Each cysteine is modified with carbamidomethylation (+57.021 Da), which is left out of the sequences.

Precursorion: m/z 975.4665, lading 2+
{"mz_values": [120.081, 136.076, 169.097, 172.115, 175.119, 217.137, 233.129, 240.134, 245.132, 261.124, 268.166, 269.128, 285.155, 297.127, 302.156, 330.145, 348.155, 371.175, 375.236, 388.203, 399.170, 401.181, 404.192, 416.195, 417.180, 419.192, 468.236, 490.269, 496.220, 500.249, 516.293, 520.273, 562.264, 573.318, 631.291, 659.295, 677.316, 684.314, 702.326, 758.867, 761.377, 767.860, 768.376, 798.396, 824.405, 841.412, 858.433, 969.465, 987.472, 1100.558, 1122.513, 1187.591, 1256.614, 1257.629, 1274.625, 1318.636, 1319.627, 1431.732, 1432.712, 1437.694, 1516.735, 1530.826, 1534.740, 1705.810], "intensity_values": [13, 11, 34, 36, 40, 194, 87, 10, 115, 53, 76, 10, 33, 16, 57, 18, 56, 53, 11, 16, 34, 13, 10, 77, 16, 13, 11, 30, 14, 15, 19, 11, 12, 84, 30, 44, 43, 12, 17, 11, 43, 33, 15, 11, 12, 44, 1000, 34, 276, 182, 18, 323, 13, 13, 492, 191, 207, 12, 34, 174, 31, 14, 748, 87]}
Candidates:
- MLGNPYSSLEPGMGPLMR (prob. 0.99)
Chemical formula: C84H136N22O25S3; Theoretical neutral mass: 1948.9209 Da; Mass error: -1.3 ppm; Matched intensity: 82%; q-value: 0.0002
Matched peaks: 136.076 Imm-Y; 175.119 y1; 217.137 a2; 233.129 internal-PY-CO; 245.132 b2; 261.124 internal-PY; 268.166 internal-GPL; 285.155 internal-LGN; 302.156 b3; 330.145 internal-PYS-H2O; 348.155 internal-PYS; 388.203 a4; 399.170 b4-NH3; 416.195 b4; 496.220 b5-NH3; 516.293 y4; 573.318 y5; 677.316 internal-PYSSLE; 758.867 y14-H2O(2+); 761.377 y7; 841.412 y8-NH3; 858.433 y8; 969.465 y9-H2O; 987.472 y9; 1100.558 y10; 1187.591 y11; 1256.614 y12-H2O; 1274.625 y12; 1437.694 y13; 1516.735 y14-H2O; 1534.740 y14; 1705.810 y16

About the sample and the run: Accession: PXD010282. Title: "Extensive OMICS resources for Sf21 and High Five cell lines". The study's record names Spodoptera frugiperda and Trichoplusia ni. Conditions of this sample: strain: High Five; material: cells; extract: tryptic peptides, high pH reversed-phase prefractionated; method: MaxQuant Andromeda peak list, HCD FTMS. The digesting enzyme was trypsin. Peaks come from MaxQuant's processed lists, in which most multiply charged fragments are given as 1+.